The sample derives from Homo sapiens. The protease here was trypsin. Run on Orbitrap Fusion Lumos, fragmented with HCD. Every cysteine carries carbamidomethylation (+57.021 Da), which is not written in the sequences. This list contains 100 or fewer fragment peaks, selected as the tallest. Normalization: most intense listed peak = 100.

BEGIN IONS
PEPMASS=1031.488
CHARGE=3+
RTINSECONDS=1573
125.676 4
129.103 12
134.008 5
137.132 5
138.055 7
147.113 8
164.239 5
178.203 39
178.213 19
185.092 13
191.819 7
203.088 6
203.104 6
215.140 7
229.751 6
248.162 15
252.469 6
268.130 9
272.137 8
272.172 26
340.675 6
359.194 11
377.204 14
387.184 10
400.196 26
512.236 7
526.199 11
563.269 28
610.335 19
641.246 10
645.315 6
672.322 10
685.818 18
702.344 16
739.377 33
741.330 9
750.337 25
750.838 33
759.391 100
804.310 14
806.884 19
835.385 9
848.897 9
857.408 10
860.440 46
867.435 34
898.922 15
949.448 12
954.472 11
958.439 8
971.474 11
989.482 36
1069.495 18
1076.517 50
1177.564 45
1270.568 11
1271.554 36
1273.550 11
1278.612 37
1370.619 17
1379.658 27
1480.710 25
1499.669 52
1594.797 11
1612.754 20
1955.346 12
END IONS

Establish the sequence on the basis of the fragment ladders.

The precursor is at m/z 1031.488, its charge is 3+, and its neutral mass is 3091.442 Da.

Take water plus a proton (19.018) as the start and read the y series from the C-terminus:
y1 147.113: +128.095 = K
y2 248.162: +101.049 = T
y3 377.204: +129.042 = E
y ion 563.269: +186.065 = a gap that may be W, or A + D, or E + G (this step gives no order)
y ion 759.391: +196.122 = a gap that may be P + V (this step gives no order)
y ion 860.440: +101.049 = T
y ion 989.482: +129.042 = E
y ion 1076.517: +87.035 = S
y ion 1177.564: +101.047 = T
y ion 1278.612: +101.048 = T
y ion 1379.658: +101.046 = T
y ion 1480.710: +101.052 = T
From the end of the y ladder to the whole peptide (MH+): 1611.74 = a gap, left open

From the N-terminus, the b series, with one proton (1.007) as its origin:
b2 272.137: +271.130 = a gap that may be D + R (this step gives no order)
b3 400.196: +128.059 = Q
b5 610.335: +210.139 = a gap that may be L/I + P (this step gives no order)
b6 739.377: +129.042 = E
b7 867.435: +128.058 = Q
b8 954.472: +87.037 = S
b9 1069.495: +115.023 = a mass that would fit D
b11 1271.554: +202.059 = a gap that may be A + M, or D + S (this step gives no order)
b12 1370.619: +99.065 = V
b13 1499.669: +129.050 = E
b14 1612.754: +113.085 = L/I

What the steps support is [gap 271.130]Q[gap 210.139]EQS[gap 115.023][gap 202.059]VELTTTTSET[gap 196.122][gap 186.065]ETK; they leave the rest open. Each L may be isoleucine.

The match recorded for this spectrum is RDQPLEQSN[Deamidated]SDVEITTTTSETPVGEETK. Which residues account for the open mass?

RD accounts for the 271.130 gap (calc. 271.128).
PL accounts for the 210.139 gap (calc. 210.137).
N[Deamidated] accounts for the 115.023 gap (calc. 115.027).
SD accounts for the 202.059 gap (calc. 202.059).
PV accounts for the 196.122 gap (calc. 196.121).
GE accounts for the 186.065 gap (calc. 186.064).
The whole peptide comes to 3091.432 Da, against 3091.442 measured.

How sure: 99%
Annotated peaks:
* 129.103 = y1-H2O
* 147.113 = y1
* 185.092 = internal TT-H2O
* 203.104 = internal TT
* 215.140 = internal IT
* 248.162 = y2
* 272.137 = b2
* 359.194 = y3-H2O
* 377.204 = y3
* 400.196 = b3
* 512.236 = internal PVGEE
* 563.269 = y5
* 610.335 = b5
* 645.315 = y6-NH3
* 685.818 = b12^2+
* 739.377 = b6
* 741.330 = b13-H2O^2+
* 750.337 = b13^2+
* 750.838 = b13^2+ 13C
* 759.391 = y7
* 806.884 = b14^2+
* 848.897 = b15-NH3^2+
* 857.408 = b15^2+
* 860.440 = y8
* 867.435 = b7
* 898.922 = b16-H2O^2+
* 949.448 = b17-H2O^2+
* 954.472 = b8
* 971.474 = y9-H2O
* 989.482 = y9
* 1069.495 = b9
* 1076.517 = y10
* 1177.564 = y11
* 1271.554 = b11
* 1278.612 = y12
* 1370.619 = b12
* 1379.658 = y13
* 1480.710 = y14
* 1499.669 = b13
* 1612.754 = b14